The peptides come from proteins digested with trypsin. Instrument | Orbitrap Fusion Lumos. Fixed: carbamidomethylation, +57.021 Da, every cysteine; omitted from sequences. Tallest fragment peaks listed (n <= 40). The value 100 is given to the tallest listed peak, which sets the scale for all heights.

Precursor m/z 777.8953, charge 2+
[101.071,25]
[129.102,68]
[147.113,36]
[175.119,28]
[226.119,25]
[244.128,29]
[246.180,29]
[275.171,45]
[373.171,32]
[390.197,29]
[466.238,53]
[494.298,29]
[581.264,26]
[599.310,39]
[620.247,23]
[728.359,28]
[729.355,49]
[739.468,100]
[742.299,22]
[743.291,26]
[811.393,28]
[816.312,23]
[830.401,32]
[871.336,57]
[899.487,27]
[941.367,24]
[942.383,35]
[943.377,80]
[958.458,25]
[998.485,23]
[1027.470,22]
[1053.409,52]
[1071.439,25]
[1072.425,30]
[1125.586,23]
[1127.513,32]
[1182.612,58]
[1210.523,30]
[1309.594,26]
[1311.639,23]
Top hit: DKEGPECPPTVVVK
Confidence: 99%
Formula: C67H111N17O23S
Calculated monoisotopic mass: 1553.7759 Da
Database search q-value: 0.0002
Fragment annotation:
y7 739.47
y1-H2O 129.10
y11 1182.61
y1 147.11
b3 373.17
b11 1210.52
b2 244.13
y2 246.18
y8 899.49
b12 1309.59
b2-H2O 226.12
b7 816.31
y12 1311.64
y10 1125.59